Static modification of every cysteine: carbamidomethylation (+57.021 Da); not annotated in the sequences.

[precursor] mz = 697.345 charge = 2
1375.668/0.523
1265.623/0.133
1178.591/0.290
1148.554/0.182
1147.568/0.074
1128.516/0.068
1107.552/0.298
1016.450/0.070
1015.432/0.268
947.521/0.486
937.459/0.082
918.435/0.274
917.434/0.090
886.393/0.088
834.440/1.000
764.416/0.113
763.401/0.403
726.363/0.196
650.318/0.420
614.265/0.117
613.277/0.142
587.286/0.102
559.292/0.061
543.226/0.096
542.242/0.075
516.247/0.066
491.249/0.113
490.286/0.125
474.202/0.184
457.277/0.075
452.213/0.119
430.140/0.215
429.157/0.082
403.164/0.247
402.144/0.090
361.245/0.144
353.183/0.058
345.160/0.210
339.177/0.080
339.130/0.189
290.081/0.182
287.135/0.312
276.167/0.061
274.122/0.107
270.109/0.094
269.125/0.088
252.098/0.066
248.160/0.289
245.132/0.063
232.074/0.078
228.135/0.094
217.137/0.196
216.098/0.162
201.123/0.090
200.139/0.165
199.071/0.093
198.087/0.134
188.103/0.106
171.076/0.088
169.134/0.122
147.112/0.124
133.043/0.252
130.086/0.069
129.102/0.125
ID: QSACLALCEITK
Match confidence: high
Share of listed intensity explained: 70%; Cleavages seen: 11 of 11; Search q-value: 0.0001; Source protein: Sperm-associated antigen 6 (g.19714, A0A1B6F7E2); Measured neutral mass: 1392.675 Da
Labelled peaks: 147.112 = y_1+ | 248.160 = y_2+ | 361.245 = y_3+ | 490.286 = y_4+ | 650.318 = y_5+ | 763.401 = y_6+ | 834.440 = y_7+ | 947.521 = y_8+ | 1107.552 = y_9+ | 1178.591 = y_10+ | 1265.623 = y_11+ | 216.098 = b_2+ | 287.135 = b_3+ | 129.102 = y_1-H2O+ | 130.086 = y_1-NH3+ | 198.087 = b_2-H2O+ | 199.071 = b_2-NH3+ | 269.125 = b_3-H2O+ | 270.109 = b_3-NH3+ | 429.157 = b_4-H2O+ | 430.140 = b_4-NH3+ | 542.242 = b_5-H2O+ | 543.226 = b_5-NH3+ | 613.277 = b_6-H2O+ | 614.265 = b_6-NH3+ | 726.363 = b_7-H2O+ | 886.393 = b_8-H2O+ | 1015.432 = b_9-H2O+ | 1128.516 = b_10-H2O+ | 188.103 = a_2+ | 232.074 = internal-AC | 274.122 = internal-CL | 290.081 = internal-CE | 345.160 = internal-ACL | 403.164 = internal-LCE | 474.202 = internal-ALCE | 516.247 = internal-LCEI | 133.043 = imm(C(cam))

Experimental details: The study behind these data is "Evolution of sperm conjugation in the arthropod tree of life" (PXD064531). Digestion protease: trypsin. MS used: Orbitrap Fusion Lumos.